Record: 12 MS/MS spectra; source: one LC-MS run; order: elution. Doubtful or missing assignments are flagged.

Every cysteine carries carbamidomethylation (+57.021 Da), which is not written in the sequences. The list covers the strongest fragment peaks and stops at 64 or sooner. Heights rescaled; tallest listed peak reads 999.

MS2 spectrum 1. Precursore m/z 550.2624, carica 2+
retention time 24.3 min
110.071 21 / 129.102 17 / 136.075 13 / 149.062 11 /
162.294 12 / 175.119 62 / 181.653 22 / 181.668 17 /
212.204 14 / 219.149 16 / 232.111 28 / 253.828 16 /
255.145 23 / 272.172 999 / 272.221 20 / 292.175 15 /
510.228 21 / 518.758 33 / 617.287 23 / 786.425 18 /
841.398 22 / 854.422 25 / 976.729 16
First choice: unassigned

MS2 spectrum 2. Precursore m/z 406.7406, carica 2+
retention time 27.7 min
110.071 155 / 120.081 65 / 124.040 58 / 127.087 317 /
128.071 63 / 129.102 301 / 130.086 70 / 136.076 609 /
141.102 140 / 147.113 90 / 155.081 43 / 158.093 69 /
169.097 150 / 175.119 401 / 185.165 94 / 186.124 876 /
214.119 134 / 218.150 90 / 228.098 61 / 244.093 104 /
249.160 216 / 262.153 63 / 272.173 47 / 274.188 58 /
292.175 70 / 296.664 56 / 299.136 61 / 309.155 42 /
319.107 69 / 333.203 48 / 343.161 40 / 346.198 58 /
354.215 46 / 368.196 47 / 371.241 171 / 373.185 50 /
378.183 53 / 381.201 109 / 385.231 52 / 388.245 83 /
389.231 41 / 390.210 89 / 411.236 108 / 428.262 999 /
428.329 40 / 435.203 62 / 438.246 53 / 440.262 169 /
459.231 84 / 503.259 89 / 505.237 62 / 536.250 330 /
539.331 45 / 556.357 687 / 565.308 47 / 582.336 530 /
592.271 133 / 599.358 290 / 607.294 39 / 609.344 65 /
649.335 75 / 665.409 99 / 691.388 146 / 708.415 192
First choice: unknown

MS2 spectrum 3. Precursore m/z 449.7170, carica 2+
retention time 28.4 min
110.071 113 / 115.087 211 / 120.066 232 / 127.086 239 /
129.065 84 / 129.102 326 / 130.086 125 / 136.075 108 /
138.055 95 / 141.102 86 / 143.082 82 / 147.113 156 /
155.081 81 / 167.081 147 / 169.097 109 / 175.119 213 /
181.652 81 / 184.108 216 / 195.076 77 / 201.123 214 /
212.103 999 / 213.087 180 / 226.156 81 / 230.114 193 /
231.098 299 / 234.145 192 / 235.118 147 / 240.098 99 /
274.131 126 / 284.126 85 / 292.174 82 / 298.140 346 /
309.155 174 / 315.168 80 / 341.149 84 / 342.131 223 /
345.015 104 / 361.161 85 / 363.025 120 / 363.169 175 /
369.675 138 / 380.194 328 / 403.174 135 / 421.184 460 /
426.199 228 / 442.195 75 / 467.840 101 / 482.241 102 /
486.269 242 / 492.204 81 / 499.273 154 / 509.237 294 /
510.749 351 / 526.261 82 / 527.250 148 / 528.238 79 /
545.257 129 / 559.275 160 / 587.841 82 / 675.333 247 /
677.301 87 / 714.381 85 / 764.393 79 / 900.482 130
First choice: AAPNPAEQT
Est. probability: 60%
Competing matches: none found
Fragment annotation: y1+ = 120.07, y5+ = 545.26, b2+ = 143.08, y2-H2O+ = 230.11, y2-NH3+ = 231.10, y5-H2O+ = 527.25, y5-NH3+ = 528.24, a2+ = 115.09

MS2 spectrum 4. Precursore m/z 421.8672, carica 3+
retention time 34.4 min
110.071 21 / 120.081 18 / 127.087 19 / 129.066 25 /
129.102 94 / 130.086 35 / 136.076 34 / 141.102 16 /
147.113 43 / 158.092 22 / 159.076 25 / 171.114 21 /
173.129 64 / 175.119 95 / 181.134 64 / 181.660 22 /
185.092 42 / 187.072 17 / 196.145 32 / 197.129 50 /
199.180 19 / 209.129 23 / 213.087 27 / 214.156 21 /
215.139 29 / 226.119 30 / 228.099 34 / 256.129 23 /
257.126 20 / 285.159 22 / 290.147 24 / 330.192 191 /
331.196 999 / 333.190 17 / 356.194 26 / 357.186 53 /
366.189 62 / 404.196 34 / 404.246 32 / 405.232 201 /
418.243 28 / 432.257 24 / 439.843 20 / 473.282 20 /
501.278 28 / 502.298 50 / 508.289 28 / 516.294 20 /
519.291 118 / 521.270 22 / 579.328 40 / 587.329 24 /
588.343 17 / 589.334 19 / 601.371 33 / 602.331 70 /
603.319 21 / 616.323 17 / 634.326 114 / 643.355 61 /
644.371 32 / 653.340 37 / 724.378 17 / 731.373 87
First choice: VDKDWDADATK
Est. probability: 45%
Competing matches: none found
Fragment annotation: y1+ = 147.11, y1-H2O+ = 129.10, y1-NH3+ = 130.09

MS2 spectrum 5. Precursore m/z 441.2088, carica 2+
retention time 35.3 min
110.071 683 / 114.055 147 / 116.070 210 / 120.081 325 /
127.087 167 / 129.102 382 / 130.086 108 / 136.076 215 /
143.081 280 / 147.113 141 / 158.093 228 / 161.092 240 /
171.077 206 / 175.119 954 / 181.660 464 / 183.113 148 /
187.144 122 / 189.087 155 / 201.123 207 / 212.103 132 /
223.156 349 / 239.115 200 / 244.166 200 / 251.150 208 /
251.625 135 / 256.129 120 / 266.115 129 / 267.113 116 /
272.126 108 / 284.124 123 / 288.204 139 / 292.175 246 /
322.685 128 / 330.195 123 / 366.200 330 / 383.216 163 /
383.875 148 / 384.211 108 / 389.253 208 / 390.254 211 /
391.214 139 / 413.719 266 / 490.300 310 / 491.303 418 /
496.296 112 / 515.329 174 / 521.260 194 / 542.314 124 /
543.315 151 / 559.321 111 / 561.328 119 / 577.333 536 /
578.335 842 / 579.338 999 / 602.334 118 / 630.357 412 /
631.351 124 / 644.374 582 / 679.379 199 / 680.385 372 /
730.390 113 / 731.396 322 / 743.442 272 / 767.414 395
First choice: no confident match

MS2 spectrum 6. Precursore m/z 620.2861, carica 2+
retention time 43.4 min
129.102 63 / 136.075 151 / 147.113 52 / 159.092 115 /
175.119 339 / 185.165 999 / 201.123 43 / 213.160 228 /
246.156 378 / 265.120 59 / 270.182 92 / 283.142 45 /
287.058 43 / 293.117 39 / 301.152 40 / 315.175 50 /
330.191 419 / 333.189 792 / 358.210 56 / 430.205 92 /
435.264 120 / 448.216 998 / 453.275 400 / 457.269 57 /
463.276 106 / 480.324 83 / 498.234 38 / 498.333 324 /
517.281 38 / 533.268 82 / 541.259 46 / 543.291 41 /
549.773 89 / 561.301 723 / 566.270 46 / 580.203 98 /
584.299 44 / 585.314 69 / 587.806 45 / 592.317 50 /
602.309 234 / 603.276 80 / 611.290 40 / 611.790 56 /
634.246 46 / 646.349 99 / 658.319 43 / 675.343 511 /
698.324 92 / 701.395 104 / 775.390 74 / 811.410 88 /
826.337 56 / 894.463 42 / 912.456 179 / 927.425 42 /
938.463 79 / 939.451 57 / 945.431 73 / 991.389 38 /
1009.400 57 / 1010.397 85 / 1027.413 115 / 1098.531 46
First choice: unknown
Seems to contain ions of: AAWTIDQHGNK, charge 2, m/z 620.81; its peaks: y1+ = 147.11, b4+ = 430.21, b5+ = 543.29, b6+ = 658.32, y6+ = 698.32, y7+ = 811.41, y8+ = 912.46, y9+ = 1098.53

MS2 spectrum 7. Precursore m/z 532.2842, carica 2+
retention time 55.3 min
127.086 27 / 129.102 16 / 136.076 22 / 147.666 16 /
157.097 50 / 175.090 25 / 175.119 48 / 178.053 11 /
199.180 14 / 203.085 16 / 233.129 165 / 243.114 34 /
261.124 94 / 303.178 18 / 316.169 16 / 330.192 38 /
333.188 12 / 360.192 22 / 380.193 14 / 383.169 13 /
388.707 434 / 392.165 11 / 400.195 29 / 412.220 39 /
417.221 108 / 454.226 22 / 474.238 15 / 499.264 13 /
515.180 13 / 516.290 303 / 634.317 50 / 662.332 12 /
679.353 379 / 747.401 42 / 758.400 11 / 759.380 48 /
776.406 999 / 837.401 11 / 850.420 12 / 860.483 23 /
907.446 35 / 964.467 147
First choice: no confident match
Seems to contain ions of: VGMPYVNQR, charge 2, m/z 532.27; its peaks: b2+ = 157.10, y1+ = 175.12, y2+ = 303.18, y3+ = 417.22, y4+ = 516.29, y5+ = 679.35, y6+ = 776.41, y7+ = 907.45, y8+ = 964.47

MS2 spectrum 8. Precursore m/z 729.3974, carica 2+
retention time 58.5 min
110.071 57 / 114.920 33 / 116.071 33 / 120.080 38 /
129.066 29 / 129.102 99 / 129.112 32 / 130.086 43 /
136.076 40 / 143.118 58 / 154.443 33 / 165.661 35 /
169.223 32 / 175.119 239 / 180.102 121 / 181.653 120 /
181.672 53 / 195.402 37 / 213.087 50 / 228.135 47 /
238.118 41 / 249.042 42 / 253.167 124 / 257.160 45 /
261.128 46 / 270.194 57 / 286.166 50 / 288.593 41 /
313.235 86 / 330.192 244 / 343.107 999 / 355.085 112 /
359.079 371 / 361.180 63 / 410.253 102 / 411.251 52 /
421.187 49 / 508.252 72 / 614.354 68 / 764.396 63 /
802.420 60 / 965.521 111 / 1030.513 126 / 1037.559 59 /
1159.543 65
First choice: unidentified

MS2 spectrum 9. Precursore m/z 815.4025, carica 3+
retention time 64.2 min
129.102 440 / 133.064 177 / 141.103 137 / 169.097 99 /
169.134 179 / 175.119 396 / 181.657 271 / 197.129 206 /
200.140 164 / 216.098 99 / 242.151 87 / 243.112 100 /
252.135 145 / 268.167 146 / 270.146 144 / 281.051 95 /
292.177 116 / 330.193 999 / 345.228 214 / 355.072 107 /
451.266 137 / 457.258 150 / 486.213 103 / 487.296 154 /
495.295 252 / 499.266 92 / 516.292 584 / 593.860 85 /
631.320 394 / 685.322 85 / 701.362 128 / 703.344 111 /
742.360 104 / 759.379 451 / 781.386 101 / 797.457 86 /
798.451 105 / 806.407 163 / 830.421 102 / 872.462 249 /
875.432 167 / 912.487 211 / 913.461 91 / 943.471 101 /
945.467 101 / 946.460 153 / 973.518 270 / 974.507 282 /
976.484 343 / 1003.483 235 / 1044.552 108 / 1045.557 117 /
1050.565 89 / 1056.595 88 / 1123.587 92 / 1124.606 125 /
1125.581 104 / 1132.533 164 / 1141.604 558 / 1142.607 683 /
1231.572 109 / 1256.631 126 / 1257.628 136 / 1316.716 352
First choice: none found
Seems to contain ions of: AAVGTTSDINQQDPATLQDGGNLR, charge 3, m/z 814.73; its peaks: y1+ = 175.12, b3+ = 242.15, y5+ = 516.29, y6+ = 631.32, y7+ = 759.38, y8+ = 872.46, y12+ = 1256.63

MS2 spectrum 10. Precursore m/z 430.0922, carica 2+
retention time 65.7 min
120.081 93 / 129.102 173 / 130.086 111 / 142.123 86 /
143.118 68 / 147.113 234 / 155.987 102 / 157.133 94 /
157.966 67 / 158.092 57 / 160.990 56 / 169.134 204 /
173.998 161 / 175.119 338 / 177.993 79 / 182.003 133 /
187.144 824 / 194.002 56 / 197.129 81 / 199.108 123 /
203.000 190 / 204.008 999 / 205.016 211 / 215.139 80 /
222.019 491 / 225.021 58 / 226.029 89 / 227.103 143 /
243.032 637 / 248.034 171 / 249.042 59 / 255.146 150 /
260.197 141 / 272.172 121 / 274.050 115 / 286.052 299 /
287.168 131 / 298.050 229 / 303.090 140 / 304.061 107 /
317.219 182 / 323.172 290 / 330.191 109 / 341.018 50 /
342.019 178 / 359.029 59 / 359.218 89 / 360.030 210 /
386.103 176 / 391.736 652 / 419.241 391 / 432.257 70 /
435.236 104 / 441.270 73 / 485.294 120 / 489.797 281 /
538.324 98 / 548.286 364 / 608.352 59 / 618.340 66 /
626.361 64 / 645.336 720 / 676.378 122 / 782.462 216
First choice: none found

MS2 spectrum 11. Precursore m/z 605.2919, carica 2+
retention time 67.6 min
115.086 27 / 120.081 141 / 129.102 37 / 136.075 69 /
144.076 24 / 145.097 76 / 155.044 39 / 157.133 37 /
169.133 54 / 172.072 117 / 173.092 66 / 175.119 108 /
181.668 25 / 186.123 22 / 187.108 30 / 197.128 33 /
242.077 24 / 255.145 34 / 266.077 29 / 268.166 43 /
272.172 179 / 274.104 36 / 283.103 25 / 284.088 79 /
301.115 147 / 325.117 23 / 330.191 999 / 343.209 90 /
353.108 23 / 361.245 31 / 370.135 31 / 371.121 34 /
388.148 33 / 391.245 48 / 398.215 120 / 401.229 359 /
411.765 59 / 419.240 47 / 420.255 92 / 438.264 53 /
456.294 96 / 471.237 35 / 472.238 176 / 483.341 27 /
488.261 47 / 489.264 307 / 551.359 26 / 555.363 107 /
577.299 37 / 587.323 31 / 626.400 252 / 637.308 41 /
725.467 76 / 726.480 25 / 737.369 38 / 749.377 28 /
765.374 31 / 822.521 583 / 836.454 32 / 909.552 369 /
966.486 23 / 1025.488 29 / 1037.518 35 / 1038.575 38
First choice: not identified
Seems to contain ions of: NGESPVAVLAPR, charge 2, m/z 605.33; its peaks: b2+ = 172.07, y1+ = 175.12, y2+ = 272.17, b3+ = 301.12, y3+ = 343.21, b4+ = 388.15, y4+ = 456.29, y5+ = 555.36, y6+ = 626.40, y7+ = 725.47, y8+ = 822.52, y9+ = 909.55

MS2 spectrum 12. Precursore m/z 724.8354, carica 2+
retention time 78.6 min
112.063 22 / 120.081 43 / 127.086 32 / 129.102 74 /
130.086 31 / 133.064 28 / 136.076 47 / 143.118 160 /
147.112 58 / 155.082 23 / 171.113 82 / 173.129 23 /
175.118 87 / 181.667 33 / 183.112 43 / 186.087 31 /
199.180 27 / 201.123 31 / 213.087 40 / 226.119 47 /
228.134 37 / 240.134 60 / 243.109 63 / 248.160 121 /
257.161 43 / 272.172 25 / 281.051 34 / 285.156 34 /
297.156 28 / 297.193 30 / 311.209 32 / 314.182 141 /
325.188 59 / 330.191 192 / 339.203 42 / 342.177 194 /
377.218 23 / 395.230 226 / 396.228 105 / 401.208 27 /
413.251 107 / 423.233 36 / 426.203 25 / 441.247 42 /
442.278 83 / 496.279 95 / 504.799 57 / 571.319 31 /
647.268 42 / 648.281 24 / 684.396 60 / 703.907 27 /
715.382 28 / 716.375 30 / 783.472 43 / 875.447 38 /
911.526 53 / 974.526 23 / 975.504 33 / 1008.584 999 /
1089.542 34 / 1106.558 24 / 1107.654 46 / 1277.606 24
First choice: no reliable match

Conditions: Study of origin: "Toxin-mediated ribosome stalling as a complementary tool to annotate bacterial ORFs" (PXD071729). Species: Mycobacterium tuberculosis H37Rv. Protein cleavage by trypsin. Acquisition instrument: Orbitrap Eclipse.